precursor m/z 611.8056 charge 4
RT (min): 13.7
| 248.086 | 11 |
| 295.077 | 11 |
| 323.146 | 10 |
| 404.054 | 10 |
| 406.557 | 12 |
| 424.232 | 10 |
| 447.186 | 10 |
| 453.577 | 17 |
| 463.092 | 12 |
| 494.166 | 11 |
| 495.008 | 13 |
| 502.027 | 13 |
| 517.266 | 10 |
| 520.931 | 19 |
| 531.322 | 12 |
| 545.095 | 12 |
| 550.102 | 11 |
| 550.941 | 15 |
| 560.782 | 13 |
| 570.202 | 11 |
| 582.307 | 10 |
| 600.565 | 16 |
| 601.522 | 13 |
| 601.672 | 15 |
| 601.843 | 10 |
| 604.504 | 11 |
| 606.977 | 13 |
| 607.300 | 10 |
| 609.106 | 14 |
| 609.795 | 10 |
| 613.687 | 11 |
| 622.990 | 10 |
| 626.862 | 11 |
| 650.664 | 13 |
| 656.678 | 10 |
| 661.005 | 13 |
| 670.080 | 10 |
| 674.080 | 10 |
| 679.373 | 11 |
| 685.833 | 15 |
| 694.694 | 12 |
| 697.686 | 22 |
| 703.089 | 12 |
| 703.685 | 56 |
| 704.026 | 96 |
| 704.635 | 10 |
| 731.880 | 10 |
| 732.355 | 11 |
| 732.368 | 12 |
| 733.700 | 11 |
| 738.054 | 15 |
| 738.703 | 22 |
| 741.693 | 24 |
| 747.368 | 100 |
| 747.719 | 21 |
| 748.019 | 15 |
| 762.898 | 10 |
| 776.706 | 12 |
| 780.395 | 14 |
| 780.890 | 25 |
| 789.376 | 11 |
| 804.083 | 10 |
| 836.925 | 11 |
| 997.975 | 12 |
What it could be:
* [+42.0106]-SNKTGGKRSATINSDIANHNMVS (0.60)
Measured neutral mass: 2443.193 Da
Interpreted peaks:
607.300 → precursor-H2O^4+
679.373 → b(13)^2+
703.685 → b(20)^3+
704.026 → b(20)^3+ iso1
747.368 → b(21)^3+
780.395 → b(15)^2+
780.890 → b(15)^2+ iso1
836.925 → b(16)^2+

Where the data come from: Sample species: Mus musculus. Conditions of this sample: material: liver; extract: endogenous peptide extract. No enzymatic digestion preceded the measurement of these peptides. Source instrument: timsTOF HT.